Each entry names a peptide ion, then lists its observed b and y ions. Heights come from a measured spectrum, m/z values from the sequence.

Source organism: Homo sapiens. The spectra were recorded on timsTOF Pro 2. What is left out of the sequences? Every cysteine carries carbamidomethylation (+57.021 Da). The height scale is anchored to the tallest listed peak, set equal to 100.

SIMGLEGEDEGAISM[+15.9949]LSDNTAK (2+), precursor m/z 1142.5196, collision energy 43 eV
502.269 = 100% = b5 / 631.312 = 8% = b6 / 635.299 = 24% = y6 / 895.419 = 56% = y8 / 982.451 = 39% = y9
1061.446 = 75% = b10 / 1095.535 = 51% = y10 / 1189.504 = 27% = b12

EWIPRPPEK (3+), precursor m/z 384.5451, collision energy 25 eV
276.155 = 28% = y2 / 313.685 = 45% = y5^2+ / 362.211 = 61% = y6^2+ / 373.208 = 37% = y3 / 418.753 = 27% = y7^2+
470.261 = 58% = y4 / 503.261 = 21% = b8^2+ / 511.793 = 40% = y8^2+ / 626.362 = 28% = y5 / 723.415 = 100% = y6
836.499 = 22% = y7 / 876.473 = 10% = b7

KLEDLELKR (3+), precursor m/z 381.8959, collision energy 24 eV
303.214 = 80% = y2 / 387.229 = 48% = y6^2+ / 416.298 = 32% = y3 / 451.751 = 72% = y7^2+ / 485.284 = 33% = b8^2+
486.256 = 55% = b4 / 508.293 = 42% = y8^2+ / 545.341 = 100% = y4 / 599.340 = 32% = b5 / 658.425 = 28% = y5
773.452 = 92% = y6 / 902.494 = 27% = y7

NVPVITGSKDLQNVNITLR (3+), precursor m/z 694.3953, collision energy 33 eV
214.119 = 12% = b2 / 311.171 = 15% = b3 / 358.227 = 18% = y6^2+ / 389.251 = 21% = y3 / 410.240 = 2% = b4
479.277 = 11% = y8^2+ / 502.335 = 12% = y4 / 523.324 = 6% = b5 / 616.378 = 28% = y5 / 624.372 = 15% = b6
626.848 = 12% = b12^2+ / 657.380 = 13% = y11^2+ / 683.870 = 12% = b13^2+ / 700.896 = 13% = y12^2+ / 715.446 = 11% = y6
729.407 = 44% = y13^2+ / 733.404 = 12% = b14^2+ / 779.931 = 60% = y14^2+ / 790.426 = 8% = b15^2+ / 829.489 = 29% = y7
836.473 = 45% = y15^2+ / 846.968 = 2% = b16^2+ / 886.007 = 21% = y16^2+ / 934.534 = 100% = y17^2+ / 957.548 = 18% = y8
1070.632 = 9% = y9 / 1185.659 = 14% = y10 / 1252.690 = 3% = b12 / 1558.855 = 14% = y14

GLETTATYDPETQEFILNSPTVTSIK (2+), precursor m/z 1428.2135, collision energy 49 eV
347.229 = 83% = y3 / 745.445 = 82% = y7 / 832.477 = 17% = y8 / 837.399 = 82% = b8 / 946.520 = 80% = y9
952.426 = 100% = b9 / 1059.604 = 55% = y10 / 1279.569 = 17% = b12 / 1448.800 = 37% = y13 / 1576.858 = 42% = y14

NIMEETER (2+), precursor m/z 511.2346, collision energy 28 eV
228.134 = 8% = b2 / 304.162 = 2% = y2 / 359.175 = 9% = b3 / 405.209 = 9% = y3 / 488.217 = 5% = b4
534.252 = 9% = y4 / 617.260 = 24% = b5 / 663.294 = 26% = y5 / 794.335 = 100% = y6 / 907.419 = 9% = y7

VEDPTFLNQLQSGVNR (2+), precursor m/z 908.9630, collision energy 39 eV
289.162 = 44% = y2 / 344.145 = 32% = b3 / 445.252 = 29% = y4 / 532.284 = 76% = y5 / 542.246 = 38% = b5
660.342 = 56% = y6 / 689.314 = 100% = b6 / 773.426 = 61% = y7 / 802.398 = 90% = b7 / 901.485 = 35% = y8
916.441 = 35% = b8 / 1015.528 = 79% = y9 / 1044.500 = 6% = b9 / 1128.612 = 32% = y10 / 1157.584 = 14% = b10
1275.680 = 15% = y11 / 1285.642 = 15% = b11 / 1372.674 = 7% = b12 / 1376.728 = 19% = y12 / 1429.696 = 13% = b13
1473.781 = 12% = y13 / 1528.764 = 27% = b14 / 1588.808 = 19% = y14